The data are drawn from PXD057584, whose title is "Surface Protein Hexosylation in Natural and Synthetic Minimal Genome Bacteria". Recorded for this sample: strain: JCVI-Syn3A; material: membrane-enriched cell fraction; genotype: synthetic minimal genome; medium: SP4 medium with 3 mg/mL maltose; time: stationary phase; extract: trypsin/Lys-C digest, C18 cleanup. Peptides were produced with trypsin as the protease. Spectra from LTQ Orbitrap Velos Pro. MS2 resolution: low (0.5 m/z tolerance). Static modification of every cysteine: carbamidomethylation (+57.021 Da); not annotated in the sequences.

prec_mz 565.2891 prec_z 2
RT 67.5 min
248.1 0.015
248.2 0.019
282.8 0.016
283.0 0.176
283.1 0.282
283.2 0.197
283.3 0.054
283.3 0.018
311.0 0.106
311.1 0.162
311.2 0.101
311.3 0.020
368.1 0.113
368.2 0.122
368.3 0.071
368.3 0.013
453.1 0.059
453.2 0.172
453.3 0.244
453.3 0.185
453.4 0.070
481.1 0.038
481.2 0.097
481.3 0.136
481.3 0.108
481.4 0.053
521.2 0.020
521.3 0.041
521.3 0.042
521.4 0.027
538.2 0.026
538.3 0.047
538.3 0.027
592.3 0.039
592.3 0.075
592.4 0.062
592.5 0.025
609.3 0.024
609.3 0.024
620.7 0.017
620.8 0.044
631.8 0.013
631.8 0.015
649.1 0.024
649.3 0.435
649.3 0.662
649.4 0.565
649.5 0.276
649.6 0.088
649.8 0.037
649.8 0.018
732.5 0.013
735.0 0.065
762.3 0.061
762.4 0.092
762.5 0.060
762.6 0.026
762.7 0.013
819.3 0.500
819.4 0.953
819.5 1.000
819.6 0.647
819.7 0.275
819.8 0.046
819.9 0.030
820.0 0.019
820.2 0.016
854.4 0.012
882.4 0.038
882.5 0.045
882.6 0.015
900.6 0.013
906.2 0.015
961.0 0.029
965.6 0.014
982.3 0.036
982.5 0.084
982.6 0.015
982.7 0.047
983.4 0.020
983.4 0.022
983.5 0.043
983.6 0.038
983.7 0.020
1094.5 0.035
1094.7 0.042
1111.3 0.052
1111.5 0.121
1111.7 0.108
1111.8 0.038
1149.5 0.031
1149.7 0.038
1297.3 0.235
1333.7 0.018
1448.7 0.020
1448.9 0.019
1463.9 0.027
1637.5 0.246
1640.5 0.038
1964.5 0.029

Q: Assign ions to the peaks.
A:
248.2: y2
283.1: a2
311.1: b2
368.2: b3
453.3: a4
481.3: b4
521.3: y4
538.3: b5
592.3: y5
609.3: b6
649.3: y6
762.4: y7
819.5: y8
882.5: b8
982.5: y9

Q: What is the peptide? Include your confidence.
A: {"FYGIGACLTK": "99%"}

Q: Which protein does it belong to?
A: L-lactate dehydrogenase (ldh, P62054, Mycoplasma mycoides), residues 233 to 242.

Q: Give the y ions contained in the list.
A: y2, y4, y5, y6, y7, y8 and y9.